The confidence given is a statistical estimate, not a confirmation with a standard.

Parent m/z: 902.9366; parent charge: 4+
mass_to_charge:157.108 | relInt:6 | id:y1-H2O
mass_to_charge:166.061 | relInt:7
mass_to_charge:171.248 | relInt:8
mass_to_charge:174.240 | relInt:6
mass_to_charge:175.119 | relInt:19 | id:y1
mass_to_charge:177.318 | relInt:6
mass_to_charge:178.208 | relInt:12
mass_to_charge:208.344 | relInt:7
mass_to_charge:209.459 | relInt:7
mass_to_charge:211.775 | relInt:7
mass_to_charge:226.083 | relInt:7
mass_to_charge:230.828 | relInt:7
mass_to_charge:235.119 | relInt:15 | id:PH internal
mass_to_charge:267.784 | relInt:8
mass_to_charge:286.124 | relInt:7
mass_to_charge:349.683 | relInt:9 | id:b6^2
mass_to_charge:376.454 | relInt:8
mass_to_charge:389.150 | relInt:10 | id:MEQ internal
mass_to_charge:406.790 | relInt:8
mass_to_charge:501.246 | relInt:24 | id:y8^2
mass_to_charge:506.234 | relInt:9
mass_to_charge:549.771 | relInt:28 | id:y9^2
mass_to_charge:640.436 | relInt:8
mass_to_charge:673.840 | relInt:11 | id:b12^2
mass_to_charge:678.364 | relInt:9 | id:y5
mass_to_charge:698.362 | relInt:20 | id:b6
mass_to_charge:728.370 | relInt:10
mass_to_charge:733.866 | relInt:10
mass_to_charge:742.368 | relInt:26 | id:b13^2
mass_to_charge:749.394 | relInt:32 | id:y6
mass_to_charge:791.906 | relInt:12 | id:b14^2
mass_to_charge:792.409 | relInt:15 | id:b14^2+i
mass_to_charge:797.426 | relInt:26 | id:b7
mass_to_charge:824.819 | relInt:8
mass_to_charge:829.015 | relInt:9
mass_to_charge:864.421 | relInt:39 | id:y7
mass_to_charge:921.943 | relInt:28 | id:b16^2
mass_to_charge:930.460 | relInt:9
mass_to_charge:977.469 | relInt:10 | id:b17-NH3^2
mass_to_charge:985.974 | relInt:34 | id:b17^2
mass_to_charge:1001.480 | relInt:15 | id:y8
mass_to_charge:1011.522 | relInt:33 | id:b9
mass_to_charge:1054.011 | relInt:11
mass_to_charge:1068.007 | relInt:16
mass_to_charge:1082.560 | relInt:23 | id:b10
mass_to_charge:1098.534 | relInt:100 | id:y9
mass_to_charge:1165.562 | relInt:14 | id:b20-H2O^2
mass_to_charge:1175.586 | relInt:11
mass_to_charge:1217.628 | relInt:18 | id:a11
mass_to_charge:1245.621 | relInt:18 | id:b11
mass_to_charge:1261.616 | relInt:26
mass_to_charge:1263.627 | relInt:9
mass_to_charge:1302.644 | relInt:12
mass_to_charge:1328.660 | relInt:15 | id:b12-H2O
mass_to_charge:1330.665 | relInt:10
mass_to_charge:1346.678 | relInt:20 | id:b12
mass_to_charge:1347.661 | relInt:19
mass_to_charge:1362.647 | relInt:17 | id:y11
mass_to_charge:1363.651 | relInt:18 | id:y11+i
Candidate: RQIENGVVDAYTHVMEQYLTYPHDAFLQDR
Match confidence: 0.99
Modifications: none
Theoretical neutral mass: 3607.7154 Da
Precursor mass error: +0.5 ppm
Share of listed intensity explained: 70%
Bond coverage: 17 of 29
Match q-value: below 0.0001
Protein: Iron-containing alcohol dehydrogenase (Fjoh_0760, A5FLW9)
Residues: 184-213
Precursor neutral mass: 3607.717 Da

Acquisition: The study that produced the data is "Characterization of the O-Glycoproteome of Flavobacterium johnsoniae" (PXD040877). The sample was prepared from Flavobacterium johnsoniae UW101. The proteins had been digested by trypsin. For these measurements the instrument was Orbitrap Fusion Lumos.